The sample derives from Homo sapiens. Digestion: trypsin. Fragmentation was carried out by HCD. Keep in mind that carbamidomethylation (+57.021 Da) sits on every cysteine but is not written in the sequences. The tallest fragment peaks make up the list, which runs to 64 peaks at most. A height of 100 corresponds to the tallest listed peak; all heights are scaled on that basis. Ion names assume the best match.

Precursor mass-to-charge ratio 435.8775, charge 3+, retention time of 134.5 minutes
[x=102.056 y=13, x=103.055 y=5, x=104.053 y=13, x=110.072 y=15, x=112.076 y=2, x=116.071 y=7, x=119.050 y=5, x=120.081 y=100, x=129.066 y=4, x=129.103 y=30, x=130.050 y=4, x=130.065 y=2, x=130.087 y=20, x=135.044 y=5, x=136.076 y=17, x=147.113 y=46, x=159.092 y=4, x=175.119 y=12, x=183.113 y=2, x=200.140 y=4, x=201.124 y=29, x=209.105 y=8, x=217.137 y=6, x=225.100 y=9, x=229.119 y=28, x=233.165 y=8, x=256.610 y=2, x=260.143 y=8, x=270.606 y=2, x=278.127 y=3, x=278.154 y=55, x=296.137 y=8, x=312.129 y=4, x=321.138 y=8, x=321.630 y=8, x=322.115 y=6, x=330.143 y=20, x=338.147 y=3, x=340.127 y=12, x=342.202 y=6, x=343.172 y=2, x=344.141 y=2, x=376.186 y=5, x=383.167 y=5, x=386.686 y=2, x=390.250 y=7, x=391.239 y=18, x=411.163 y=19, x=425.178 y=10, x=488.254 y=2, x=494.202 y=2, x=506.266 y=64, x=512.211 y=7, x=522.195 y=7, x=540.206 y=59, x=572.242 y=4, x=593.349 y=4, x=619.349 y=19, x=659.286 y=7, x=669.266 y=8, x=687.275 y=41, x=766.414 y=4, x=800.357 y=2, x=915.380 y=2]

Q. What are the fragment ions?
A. {"y1 +K": 147.113, "y2 +M": 278.154, "y3 +I": 391.239, "y4 +D": 506.266, "y5 +L": 619.349, "y6 +F": 766.414, "b3 +N(deam)SH": 340.127, "b4 +A": 411.163, "b5 +E": 540.206, "b5++": 270.606, "b6 +F": 687.275, "b6++": 344.141, "b7 +L": 800.357, "b8 +D": 915.380, "y1-H2O": 129.103, "y1-NH3": 130.087, "y2-H2O": 260.143, "y4-H2O": 488.254, "b3-H2O": 322.115, "b5-H2O": 522.195, "b6-H2O": 669.266, "a3": 312.129, "a4": 383.167, "a5": 512.211, "int. LD-CO": 201.124, "int. HA": 209.105, "int. SH": 225.100, "int. LD": 229.119, "int. SHA-H2O": 278.127, "int. SHA": 296.137, "int. HAE": 338.147, "int. LDI": 342.202, "int. FLD": 376.186, "int. SHAE": 425.178, "imm E": 102.056, "imm M": 104.053, "imm H": 110.072, "imm F": 120.081}

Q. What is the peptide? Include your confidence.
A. N(deam)SHAEFLDIMK
Assignment confidence: almost certain

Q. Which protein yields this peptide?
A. Deoxyribonuclease TATDN1 (TATDN1, Q6P1N9), residues 152 to 162.

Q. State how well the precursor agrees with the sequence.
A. Computed m/z 435.8763, giving +2.7 ppm error.